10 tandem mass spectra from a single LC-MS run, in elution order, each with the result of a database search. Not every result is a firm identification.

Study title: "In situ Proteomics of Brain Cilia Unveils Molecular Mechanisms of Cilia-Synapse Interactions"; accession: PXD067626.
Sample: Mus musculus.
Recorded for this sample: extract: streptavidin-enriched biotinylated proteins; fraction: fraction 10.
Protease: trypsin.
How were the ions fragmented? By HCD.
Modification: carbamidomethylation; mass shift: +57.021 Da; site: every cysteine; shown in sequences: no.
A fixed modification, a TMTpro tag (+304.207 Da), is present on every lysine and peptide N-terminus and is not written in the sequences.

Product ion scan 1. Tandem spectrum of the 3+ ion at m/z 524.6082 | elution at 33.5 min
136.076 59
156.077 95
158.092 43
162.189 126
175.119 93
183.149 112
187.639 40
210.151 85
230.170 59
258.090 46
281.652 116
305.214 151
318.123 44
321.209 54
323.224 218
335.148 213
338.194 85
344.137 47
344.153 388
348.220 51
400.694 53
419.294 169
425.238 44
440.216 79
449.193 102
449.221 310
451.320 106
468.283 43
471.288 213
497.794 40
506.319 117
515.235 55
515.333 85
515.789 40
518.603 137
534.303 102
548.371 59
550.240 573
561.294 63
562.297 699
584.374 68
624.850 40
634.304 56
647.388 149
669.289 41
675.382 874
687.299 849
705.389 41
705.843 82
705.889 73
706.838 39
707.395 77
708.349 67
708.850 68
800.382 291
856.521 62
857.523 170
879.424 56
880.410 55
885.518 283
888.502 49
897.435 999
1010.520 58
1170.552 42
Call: PCLPLHTNCR
Reliability: confident, 99%
PTMs: only the fixed ones; Chemical formula: C60[13C]7H111N19[15N]2O18S2; Calculated mass: 1570.8033 Da; Share of listed intensity explained: 70%; Cleavages seen: 9 of 9; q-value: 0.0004; Measured neutral mass: 1570.803 Da
Labelled peaks: 175.12 y1 | 335.15 y2 | 449.19 y3 | 550.24 y4 | 687.30 y5 | 344.15 y5++ | 800.38 y6 | 400.69 y6++ | 897.44 y7 | 449.22 y7++ | 1010.52 y8 | 1170.55 y9 | 562.30 b2 | 675.38 b3 | 885.52 b5 | 158.09 y1-NH3 | 318.12 y2-NH3 | 669.29 y5-H2O | 879.42 y7-H2O | 880.41 y7-NH3 | 440.22 y7-H2O++ | 534.30 a2 | 647.39 a3 | 857.52 a5 | 518.60 parent-H2O+++ | 305.21 intact tag

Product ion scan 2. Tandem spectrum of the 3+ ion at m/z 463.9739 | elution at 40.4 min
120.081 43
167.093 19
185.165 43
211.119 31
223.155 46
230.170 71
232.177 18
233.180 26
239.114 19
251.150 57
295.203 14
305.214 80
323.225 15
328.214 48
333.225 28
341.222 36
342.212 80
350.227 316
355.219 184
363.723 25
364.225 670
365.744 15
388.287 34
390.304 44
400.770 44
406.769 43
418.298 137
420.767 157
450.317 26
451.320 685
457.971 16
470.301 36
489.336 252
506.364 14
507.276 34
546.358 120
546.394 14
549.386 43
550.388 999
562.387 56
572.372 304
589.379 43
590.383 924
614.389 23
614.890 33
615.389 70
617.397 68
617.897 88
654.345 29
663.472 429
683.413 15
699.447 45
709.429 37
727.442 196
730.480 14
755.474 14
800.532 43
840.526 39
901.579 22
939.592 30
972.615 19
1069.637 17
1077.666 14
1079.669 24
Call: IATHLVK
Reliability: confident, 99%
PTMs: only the fixed ones; Chemical formula: C52[13C]14H114N12[15N]4O15; Calculated mass: 1388.9001 Da; Share of listed intensity explained: 78%; Cleavages seen: 6 of 6; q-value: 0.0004; Measured neutral mass: 1388.900 Da
Labelled peaks: 451.32 y1 | 550.39 y2 | 663.47 y3 | 800.53 y4 | 400.77 y4++ | 901.58 y5 | 972.62 y6 | 418.30 b1 | 489.34 b2 | 590.38 b3 | 727.44 b4 | 364.23 b4++ | 840.53 b5 | 420.77 b5++ | 939.59 b6 | 470.30 b6++ | 572.37 b3-H2O | 709.43 b4-H2O | 355.22 b4-H2O++ | 390.30 a1 | 562.39 a3 | 699.45 a4 | 457.97 parent-H2O+++ | 211.12 int TH-CO | 223.16 int HL-CO | 239.11 int TH | 251.15 int HL | 305.21 intact tag

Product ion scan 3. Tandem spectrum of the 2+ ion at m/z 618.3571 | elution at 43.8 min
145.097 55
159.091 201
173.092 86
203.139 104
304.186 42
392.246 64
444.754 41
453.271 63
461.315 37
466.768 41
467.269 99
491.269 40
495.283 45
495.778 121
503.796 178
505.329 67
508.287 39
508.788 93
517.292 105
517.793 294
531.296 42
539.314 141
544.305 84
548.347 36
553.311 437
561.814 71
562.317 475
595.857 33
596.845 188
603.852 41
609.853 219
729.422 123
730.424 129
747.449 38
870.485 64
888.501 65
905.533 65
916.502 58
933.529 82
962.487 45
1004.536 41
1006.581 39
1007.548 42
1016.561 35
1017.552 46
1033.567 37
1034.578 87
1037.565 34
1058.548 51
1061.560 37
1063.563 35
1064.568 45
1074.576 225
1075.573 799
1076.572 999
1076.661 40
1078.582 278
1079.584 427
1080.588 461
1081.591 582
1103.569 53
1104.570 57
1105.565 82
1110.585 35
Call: not identified
Measured neutral mass: 1234.700 Da

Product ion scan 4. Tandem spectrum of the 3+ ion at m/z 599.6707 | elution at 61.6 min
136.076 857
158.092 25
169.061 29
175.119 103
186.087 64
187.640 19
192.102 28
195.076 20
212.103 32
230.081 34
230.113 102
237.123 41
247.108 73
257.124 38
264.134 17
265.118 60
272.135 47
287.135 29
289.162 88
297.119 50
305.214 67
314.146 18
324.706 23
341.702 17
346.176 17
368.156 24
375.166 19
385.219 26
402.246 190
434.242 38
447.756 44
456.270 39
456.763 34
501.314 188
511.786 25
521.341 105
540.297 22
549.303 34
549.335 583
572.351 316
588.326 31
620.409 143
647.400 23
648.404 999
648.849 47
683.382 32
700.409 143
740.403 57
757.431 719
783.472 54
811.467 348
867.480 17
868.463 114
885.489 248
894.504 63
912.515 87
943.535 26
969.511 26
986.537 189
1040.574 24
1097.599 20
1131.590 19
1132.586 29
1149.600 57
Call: PFVYTQGQAVLNR
Reliability: confident, 99%
PTMs: only the fixed ones; Chemical formula: C76[13C]7H130N20[15N]2O22; Calculated mass: 1795.9906 Da; Share of listed intensity explained: 90%; Cleavages seen: 11 of 12; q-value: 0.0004; Measured neutral mass: 1795.990 Da
Labelled peaks: 175.12 y1 | 289.16 y2 | 402.25 y3 | 501.31 y4 | 572.35 y5 | 700.41 y6 | 757.43 y7 | 885.49 y8 | 986.54 y9 | 1149.60 y10 | 549.34 b2 | 648.40 b3 | 811.47 b4 | 912.52 b5 | 1040.57 b6 | 1097.60 b7 | 158.09 y1-NH3 | 272.14 y2-NH3 | 385.22 y3-NH3 | 683.38 y6-NH3 | 740.40 y7-NH3 | 868.46 y8-NH3 | 969.51 y9-NH3 | 1131.59 y10-H2O | 894.50 b5-H2O | 521.34 a2 | 620.41 a3 | 783.47 a4 | 186.09 int QG | 212.10 int TQ-H2O | 230.11 int TQ | 237.12 int YT-CO | 247.11 int YT-H2O | 257.12 int GQA | 265.12 int YT | 287.14 int TQG | 314.15 int QGQ | 136.08 immonium Y | 305.21 intact tag

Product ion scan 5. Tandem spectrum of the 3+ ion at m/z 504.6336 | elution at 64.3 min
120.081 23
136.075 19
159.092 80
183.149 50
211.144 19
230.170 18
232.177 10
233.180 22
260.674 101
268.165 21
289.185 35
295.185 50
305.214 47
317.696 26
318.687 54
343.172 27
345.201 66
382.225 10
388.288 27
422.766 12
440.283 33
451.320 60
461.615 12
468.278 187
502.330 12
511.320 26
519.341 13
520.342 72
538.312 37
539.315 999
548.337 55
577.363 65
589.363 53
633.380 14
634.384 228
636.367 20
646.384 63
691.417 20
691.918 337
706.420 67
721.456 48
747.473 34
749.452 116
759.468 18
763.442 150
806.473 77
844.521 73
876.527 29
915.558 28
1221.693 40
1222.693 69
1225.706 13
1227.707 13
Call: YAPLGWS[Dehydrated]K
Reliability: probable, 90%
PTMs: dehydration on S7; Chemical formula: C61[13C]14H112N12[15N]4O16; Calculated mass: 1510.8793 Da; Share of listed intensity explained: 61%; Cleavages seen: 7 of 7; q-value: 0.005; Measured neutral mass: 1510.879 Da
Labelled peaks: 451.32 y1 | 520.34 y2 | 260.67 y2++ | 706.42 y3 | 763.44 y4 | 382.23 y4++ | 876.53 y5 | 468.28 b1 | 539.32 b2 | 636.37 b3 | 749.45 b4 | 806.47 b5 | 502.33 y2-H2O | 345.20 y3-NH3++ | 440.28 a1 | 511.32 a2 | 721.46 a4 | 183.15 int PL-CO | 211.14 int PL | 268.17 int PLG | 136.08 immonium Y | 159.09 immonium W | 305.21 intact tag

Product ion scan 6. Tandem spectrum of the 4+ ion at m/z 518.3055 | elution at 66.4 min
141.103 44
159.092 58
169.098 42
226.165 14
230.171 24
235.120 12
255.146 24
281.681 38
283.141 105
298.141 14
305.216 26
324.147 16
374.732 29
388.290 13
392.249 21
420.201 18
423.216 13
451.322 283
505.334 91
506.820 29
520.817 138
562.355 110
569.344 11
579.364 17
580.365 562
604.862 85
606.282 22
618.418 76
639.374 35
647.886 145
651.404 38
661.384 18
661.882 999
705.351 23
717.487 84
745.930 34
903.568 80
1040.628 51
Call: SLIVWHPANPAEK
Reliability: confident, 99%
PTMs: only the fixed ones; Chemical formula: C84[13C]14H154N20[15N]4O24; Calculated mass: 2069.1919 Da; Share of listed intensity explained: 90%; Cleavages seen: 12 of 12; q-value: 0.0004; Measured neutral mass: 2069.193 Da
Labelled peaks: 451.32 y1 | 226.17 y1++ | 580.37 y2 | 651.40 y3 | 374.73 y4++ | 392.25 b1 | 505.33 b2 | 618.42 b3 | 717.49 b4 | 903.57 b5 | 1040.63 b6 | 520.82 b6++ | 569.34 b7++ | 604.86 b8++ | 661.88 b9++ | 745.93 b11++ | 562.36 y2-H2O | 281.68 y2-H2O++ | 141.10 int PA-CO | 169.10 int PA | 235.12 int HP | 283.14 int PAN | 298.14 int PAE | 324.15 int WH | 420.20 int HPAN | 423.22 int VWH | 159.09 immonium W | 305.22 intact tag

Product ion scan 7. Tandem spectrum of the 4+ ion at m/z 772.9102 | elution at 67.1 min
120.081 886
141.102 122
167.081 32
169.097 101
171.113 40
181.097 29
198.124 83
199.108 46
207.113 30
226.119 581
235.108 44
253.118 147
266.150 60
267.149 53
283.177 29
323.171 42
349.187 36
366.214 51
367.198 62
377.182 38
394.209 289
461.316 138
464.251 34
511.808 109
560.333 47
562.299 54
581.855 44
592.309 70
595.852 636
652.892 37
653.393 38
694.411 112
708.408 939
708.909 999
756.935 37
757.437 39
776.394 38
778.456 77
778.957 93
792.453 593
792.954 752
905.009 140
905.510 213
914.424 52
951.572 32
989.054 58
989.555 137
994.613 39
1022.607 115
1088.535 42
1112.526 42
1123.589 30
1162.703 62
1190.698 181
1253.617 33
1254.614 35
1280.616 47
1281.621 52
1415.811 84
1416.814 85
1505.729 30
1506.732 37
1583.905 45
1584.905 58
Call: RPPPAQAPAPQPAPQPAPTPSVGSSFFS
Reliability: probable, 90%
PTMs: only the fixed ones; Chemical formula: C135[13C]7H215N35[15N]2O40; Calculated mass: 3087.6103 Da; Share of listed intensity explained: 89%; Cleavages seen: 12 of 27; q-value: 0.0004; Measured neutral mass: 3087.612 Da
Labelled peaks: 253.12 y2 | 914.42 y9 | 1112.53 y11 | 1280.62 y13 | 1505.73 y15 | 461.32 b1 | 951.57 b6 | 1022.61 b7 | 511.81 b7++ | 560.33 b8++ | 1190.70 b9 | 595.85 b9++ | 1415.81 b11 | 708.41 b11++ | 756.94 b12++ | 1583.91 b13 | 792.45 b13++ | 905.01 b15++ | 989.05 b17++ | 235.11 y2-H2O | 994.61 a7 | 1162.70 a9 | 141.10 int PA-CO | 169.10 int PA | 171.11 int PT-CO | 181.10 int PT-H2O | 198.12 int PQ-CO | 199.11 int PT | 226.12 int PQ | 266.15 int PPA | 323.17 int PQP | 367.20 int PAPT | 394.21 int PPAQ | 464.25 int PAPTP | 562.30 int PPPAQA | 592.31 int PQPAPT | 120.08 immonium F | 708.91 b11++ isotope | 757.44 b12++ isotope | 792.95 b13++ isotope | 905.51 b15++ isotope | 1281.62 y13 isotope | 1416.81 b11 isotope | 1506.73 y15 isotope | 1584.91 b13 isotope

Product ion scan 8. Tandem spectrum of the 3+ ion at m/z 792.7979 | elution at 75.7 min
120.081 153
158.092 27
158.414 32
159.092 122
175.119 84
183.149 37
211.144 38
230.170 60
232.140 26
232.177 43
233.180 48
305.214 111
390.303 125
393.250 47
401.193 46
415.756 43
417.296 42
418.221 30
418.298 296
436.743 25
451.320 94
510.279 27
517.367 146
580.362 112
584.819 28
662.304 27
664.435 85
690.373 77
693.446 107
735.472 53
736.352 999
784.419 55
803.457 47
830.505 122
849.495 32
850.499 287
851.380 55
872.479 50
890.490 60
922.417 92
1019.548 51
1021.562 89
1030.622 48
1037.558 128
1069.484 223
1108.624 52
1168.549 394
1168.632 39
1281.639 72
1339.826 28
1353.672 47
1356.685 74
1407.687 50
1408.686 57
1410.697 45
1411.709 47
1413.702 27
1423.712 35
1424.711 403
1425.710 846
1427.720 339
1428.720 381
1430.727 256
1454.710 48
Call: PSSNISFPLVTVHLEK
Reliability: probable, 90%
PTMs: only the fixed ones; Chemical formula: C97[13C]14H180N22[15N]4O30; Calculated mass: 2375.3710 Da; Share of listed intensity explained: 16%; Cleavages seen: 9 of 15; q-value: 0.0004; Measured neutral mass: 2375.372 Da
Labelled peaks: 451.32 y1 | 580.36 y2 | 693.45 y3 | 830.51 y4 | 415.76 y4++ | 1030.62 y6 | 1339.83 y9 | 690.37 b4 | 803.46 b5 | 890.49 b6 | 1037.56 b7 | 872.48 b6-H2O | 1019.55 b7-H2O | 120.08 immonium F | 305.21 intact tag

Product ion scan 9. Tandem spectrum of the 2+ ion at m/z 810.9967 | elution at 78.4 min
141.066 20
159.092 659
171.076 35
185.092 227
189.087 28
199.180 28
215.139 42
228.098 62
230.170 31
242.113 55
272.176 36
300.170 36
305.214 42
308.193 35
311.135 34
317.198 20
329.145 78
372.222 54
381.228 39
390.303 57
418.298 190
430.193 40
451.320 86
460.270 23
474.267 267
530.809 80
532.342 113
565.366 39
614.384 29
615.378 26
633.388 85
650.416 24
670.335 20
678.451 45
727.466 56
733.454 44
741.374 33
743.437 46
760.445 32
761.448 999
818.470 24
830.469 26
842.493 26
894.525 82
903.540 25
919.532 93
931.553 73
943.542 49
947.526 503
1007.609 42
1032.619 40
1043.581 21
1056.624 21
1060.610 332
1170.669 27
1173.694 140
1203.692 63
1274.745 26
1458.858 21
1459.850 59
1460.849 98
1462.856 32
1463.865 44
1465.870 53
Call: LFLTDLYK
Reliability: probable, 90%
PTMs: only the fixed ones; Chemical formula: C66[13C]14H127N11[15N]4O19; Calculated mass: 1619.9784 Da; Share of listed intensity explained: 15%; Cleavages seen: 7 of 7; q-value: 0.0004; Measured neutral mass: 1619.979 Da
Labelled peaks: 451.32 y1 | 614.38 y2 | 727.47 y3 | 842.49 y4 | 943.54 y5 | 1056.62 y6 | 1203.69 y7 | 418.30 b1 | 565.37 b2 | 678.45 b3 | 894.53 b5 | 1007.61 b6 | 1170.67 b7 | 390.30 a1 | 305.21 intact tag

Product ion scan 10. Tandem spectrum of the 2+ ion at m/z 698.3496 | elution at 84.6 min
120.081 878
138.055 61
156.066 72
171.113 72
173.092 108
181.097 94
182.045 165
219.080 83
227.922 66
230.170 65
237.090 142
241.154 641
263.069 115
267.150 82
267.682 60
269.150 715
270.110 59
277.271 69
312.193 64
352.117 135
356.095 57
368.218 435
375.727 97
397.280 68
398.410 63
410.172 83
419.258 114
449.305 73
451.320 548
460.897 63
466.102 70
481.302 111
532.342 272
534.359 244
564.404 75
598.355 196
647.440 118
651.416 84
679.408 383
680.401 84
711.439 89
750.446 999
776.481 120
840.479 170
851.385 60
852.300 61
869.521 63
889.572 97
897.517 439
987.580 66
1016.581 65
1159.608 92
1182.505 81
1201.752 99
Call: NLFAFFDM[Oxidation]A
Reliability: confident, 99%
PTMs: oxidation on M8; Chemical formula: C60[13C]7H95N11[15N]2O17S; Calculated mass: 1394.6865 Da; Share of listed intensity explained: 41%; Cleavages seen: 7 of 8; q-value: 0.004; Measured neutral mass: 1394.685 Da
Labelled peaks: 237.09 y2 | 352.12 y3 | 419.26 b1 | 532.34 b2 | 679.41 b3 | 750.45 b4 | 897.52 b5 | 1159.61 b7 | 173.09 y2-CH4SO | 219.08 y2-H2O | 651.42 a3 | 869.52 a5 | 410.17 int FFD | 120.08 immonium F